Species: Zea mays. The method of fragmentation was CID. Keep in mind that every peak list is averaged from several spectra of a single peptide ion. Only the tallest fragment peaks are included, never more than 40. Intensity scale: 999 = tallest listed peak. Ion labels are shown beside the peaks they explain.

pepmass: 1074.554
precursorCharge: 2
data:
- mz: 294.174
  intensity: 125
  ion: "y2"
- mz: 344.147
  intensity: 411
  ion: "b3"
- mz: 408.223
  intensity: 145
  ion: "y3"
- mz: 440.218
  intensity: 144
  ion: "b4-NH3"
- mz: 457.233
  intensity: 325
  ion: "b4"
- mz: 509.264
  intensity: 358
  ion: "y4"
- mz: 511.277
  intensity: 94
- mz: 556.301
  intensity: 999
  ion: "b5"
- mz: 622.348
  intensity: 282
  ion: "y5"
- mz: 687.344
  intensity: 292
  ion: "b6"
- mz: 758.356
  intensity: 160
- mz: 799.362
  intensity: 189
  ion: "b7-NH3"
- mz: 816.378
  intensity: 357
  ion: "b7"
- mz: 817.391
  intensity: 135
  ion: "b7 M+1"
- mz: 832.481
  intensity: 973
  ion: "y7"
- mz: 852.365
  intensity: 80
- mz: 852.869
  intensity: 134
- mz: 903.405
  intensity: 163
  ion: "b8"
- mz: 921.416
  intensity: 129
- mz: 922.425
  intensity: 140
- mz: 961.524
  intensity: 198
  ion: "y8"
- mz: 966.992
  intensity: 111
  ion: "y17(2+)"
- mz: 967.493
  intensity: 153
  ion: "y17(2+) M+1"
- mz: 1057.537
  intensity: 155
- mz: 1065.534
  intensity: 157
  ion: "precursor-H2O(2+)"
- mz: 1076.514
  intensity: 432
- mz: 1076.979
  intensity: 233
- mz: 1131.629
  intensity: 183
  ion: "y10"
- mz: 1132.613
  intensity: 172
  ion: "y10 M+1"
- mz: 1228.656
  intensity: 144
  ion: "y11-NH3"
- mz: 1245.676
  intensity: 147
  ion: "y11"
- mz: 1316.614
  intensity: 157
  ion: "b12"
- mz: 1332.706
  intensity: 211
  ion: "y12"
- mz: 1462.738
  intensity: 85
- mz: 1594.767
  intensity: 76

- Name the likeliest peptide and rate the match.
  {"SQQLVMESNGLEPLLTNFK": 0.99}

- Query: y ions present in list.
  y2, y3, y4, y5, y7, y8, y10, y11, y12 and y17.

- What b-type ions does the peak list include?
  b3, b4, b5, b6, b7, b8 and b12.

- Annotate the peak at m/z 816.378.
  m/z 816.378 corresponds to b7, i.e. the first 7 residues (SQQLVME), charge 1+.